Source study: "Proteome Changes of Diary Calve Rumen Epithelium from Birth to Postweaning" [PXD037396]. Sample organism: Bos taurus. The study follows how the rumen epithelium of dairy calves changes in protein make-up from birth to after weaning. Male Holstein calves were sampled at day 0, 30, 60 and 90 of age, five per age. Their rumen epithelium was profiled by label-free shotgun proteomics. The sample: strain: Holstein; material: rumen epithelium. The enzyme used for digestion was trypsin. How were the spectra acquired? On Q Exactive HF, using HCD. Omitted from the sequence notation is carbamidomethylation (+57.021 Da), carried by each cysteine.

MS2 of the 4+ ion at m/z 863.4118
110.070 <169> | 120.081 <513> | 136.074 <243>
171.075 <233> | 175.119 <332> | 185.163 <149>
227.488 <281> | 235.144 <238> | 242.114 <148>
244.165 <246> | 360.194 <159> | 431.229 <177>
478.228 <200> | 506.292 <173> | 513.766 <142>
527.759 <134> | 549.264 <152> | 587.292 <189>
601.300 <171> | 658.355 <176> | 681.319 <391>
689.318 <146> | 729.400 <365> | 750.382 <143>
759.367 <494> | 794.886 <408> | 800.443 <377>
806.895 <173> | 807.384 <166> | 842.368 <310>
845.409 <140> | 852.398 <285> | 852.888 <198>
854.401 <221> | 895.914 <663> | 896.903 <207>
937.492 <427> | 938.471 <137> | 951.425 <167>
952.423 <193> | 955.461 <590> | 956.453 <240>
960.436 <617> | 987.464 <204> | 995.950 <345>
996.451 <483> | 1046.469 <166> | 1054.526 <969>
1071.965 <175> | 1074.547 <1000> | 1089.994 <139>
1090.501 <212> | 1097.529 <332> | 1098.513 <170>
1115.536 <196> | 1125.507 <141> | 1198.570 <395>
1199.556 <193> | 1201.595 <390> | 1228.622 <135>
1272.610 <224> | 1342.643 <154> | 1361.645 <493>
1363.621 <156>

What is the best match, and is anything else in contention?
VYQQGHELVFASTAESDAGVYTCHAANLAGQR - confident, 99%

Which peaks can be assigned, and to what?
m/z 110.070: Imm-H
m/z 120.081: Imm-F
m/z 136.074: Imm-Y
m/z 175.119: y1
m/z 235.144: a2
m/z 360.194: y3
m/z 431.229: y4
m/z 478.228: b8++
m/z 527.759: b9++
m/z 549.264: y10++
m/z 601.300: b10++
m/z 658.355: y6
m/z 681.319: y12++
m/z 729.400: y7
m/z 759.367: y14++
m/z 794.886: y15++
m/z 800.443: y8
m/z 842.368: b7
m/z 852.398: y16++
m/z 895.914: y17++
m/z 937.492: y9
m/z 951.425: y18-H2O++
m/z 955.461: b8
m/z 960.436: y18++
m/z 987.464: b19-NH3++
m/z 995.950: b19++
m/z 996.451: b19++ isotope
m/z 1046.469: y20++
m/z 1054.526: b9
m/z 1089.994: y21++
m/z 1090.501: y21++ isotope
m/z 1097.529: y10
m/z 1125.507: y22++
m/z 1198.570: y11
m/z 1201.595: b10
m/z 1342.643: b12-NH3
m/z 1361.645: y12

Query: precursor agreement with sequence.
Using the theoretical m/z of 863.4087, one obtains an error of +3.5 ppm.

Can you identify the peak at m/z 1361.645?
Ion y12 is the peak at m/z 1361.645: the last 12 residues (YTCHAANLAGQR), charge 1+.